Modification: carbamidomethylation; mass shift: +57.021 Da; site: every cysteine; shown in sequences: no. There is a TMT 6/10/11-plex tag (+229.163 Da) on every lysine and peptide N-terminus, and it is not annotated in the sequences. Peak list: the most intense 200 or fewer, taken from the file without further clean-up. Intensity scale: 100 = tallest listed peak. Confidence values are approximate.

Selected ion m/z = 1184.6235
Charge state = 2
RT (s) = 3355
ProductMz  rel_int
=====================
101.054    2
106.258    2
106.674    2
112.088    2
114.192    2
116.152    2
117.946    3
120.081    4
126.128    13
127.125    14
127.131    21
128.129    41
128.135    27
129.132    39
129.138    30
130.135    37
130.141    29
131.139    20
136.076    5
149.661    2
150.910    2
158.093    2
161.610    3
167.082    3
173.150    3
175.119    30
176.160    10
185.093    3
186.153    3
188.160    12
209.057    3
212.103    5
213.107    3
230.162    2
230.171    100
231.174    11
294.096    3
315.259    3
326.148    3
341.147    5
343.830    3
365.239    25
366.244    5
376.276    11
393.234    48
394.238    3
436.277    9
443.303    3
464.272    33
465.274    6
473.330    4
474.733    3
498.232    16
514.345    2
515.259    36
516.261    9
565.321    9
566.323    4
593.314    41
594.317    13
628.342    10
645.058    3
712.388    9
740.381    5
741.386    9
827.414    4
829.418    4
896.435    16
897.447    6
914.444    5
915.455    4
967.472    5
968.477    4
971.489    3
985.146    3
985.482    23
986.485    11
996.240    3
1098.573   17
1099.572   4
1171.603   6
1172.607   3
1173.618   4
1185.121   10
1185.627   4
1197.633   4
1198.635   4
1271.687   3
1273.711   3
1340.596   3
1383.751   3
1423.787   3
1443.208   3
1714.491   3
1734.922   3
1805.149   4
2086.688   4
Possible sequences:
#1 YAEFSSALVSINQTIPNER | 0.99
Modified residues: only the fixed ones
Elemental formula: C102[13C]4H167N26[15N]O34
Calculated monoisotopic mass: 2367.2273 Da
Precursor mass error: +2.2 ppm
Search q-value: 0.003
Measured neutral mass: 2367.232 Da
Stretches of unproven order: S10-I11, N12-T14, P16-E18
Peak annotations:
112.088: Imm-R-NH3
120.081: Imm-F
126.128: reporter
127.125: reporter
127.131: reporter
128.129: reporter
128.135: reporter
129.132: reporter
129.138: reporter
130.135: reporter
130.141: reporter
131.139: reporter
136.076: Imm-Y
158.093: y(1)-NH3
175.119: y(1)
212.103: internal PN
230.171: whole tag
231.174: whole tag M+1
341.147: internal PNE
365.239: a(1)
366.244: a(1) M+1
393.234: b(1)
394.238: b(1) M+1
436.277: a(2)
464.272: b(2)
465.274: b(2) M+1
498.232: y(4)-NH3
515.259: y(4)
516.261: y(4) M+1
565.321: a(3)
566.323: a(3) M+1
593.314: b(3)
594.317: b(3) M+1
628.342: y(5)
712.388: a(4)
740.381: b(4)
827.414: b(5)
896.435: b(6)-H2O
897.447: b(6)-H2O M+1
914.444: b(6)
915.455: b(6) M+1
967.472: b(7)-H2O
968.477: b(7)-H2O M+1
971.489: y(8)
985.482: b(7)
986.485: b(7) M+1
1098.573: b(8)
1099.572: b(8) M+1
1171.603: y(10)
1172.607: y(10) M+1
1173.618: y(10) M+2
1197.633: b(9)
1198.635: b(9) M+1
1383.751: y(12)

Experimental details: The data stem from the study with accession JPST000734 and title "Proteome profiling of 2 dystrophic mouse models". The analysed material came from Mus musculus. Digestion enzyme: trypsin. Fragmentation: HCD; instrument: Q Exactive.